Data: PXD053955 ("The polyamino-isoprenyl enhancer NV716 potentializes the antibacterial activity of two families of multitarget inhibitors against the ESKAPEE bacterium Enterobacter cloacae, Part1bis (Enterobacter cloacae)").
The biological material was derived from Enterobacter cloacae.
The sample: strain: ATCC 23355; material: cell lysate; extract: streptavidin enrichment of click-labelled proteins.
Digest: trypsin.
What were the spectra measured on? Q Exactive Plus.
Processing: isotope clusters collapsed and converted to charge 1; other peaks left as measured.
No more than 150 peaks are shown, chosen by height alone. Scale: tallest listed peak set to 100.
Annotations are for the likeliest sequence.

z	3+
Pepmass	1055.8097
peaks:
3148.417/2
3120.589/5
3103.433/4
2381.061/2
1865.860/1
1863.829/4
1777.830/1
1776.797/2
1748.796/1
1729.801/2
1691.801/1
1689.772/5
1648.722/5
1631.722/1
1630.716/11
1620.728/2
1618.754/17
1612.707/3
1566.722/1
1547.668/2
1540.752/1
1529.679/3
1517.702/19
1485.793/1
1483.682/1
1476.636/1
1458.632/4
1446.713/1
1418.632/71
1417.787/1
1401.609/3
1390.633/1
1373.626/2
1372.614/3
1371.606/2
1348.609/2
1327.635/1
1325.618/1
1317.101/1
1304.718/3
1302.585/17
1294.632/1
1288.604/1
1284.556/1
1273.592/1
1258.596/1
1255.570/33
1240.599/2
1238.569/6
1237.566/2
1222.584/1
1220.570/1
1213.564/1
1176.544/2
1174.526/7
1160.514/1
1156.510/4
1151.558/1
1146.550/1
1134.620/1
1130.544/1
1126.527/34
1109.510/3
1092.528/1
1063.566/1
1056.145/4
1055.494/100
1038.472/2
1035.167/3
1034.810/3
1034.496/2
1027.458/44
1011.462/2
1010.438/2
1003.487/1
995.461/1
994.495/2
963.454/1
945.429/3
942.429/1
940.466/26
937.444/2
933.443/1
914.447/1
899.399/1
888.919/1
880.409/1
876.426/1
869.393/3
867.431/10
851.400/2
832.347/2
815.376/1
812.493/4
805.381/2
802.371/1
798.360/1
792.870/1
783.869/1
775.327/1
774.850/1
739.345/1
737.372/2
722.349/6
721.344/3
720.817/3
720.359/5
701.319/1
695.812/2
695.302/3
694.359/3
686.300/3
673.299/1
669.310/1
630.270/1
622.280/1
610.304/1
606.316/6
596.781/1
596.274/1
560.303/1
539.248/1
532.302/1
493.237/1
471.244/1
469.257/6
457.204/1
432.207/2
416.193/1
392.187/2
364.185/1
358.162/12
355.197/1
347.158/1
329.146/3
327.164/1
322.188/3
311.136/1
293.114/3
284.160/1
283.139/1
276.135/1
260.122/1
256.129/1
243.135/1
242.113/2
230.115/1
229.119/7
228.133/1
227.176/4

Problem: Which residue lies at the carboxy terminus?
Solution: Arginine, i.e. R.

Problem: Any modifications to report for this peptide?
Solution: The answer is yes: oxidation on M8 and carbamidomethylation on C21.

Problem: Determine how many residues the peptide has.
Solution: 27 residues.

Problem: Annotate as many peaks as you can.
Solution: 228.133 [internal-LGG], 229.119 [b2], 242.113 [internal-SAT-H2O], 243.135 [internal-LE], 260.122 [internal-SAT], 276.135 [internal-FQ], 293.114 [internal-YE], 322.188 [y2], 347.158 [internal-SSAT], 358.162 [b3], 364.185 [internal-TVY], 432.207 [internal-HFF], 469.257 [y3], 471.244 [b4], 606.316 [y4], 686.300 [b13-H2O 2+], 695.302 [b13 2+], 701.319 [y10-NH3 2+], 720.359 [y5], 722.349 [b7], 805.381 [b8-CH4SO], 867.431 [y6], 869.393 [b8], 876.426 [b9-CH4SO], 880.409 [y14-NH3 2+], 888.919 [y14 2+], 963.454 [b10-CH4SO], 1010.438 [y7-NH3], 1011.462 [b19-H2O 2+], 1027.458 [b10], 1109.510 [y8-NH3], 1126.527 [y8], 1156.510 [b11-H2O], 1174.526 [b11], 1237.566 [y9-H2O], 1255.570 [y9], 1284.556 [b12-H2O], 1302.585 [b12], 1325.618 [b13-CH4SO], 1371.606 [b13-H2O], 1372.614 [b13-H2O 13C], 1373.626 [b13-H2O 13C2], 1401.609 [y10-NH3], 1418.632 [y10], 1458.632 [b14-H2O], 1476.636 [b14], 1483.682 [b15-CH4SO], 1517.702 [y11], 1529.679 [b15-H2O], 1547.668 [b15], 1618.754 [y12], 1620.728 [a16], 1630.716 [b16-H2O], 1631.722 [b16-H2O 13C], 1648.722 [b16], 1689.772 [y13], 1729.801 [b17-H2O], 1776.797 [y14], 1863.829 [y15]

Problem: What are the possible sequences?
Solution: DLELGGHM[+15.9949]ASFQSSATVYEVC[+57.0215]FNHFFR 0.99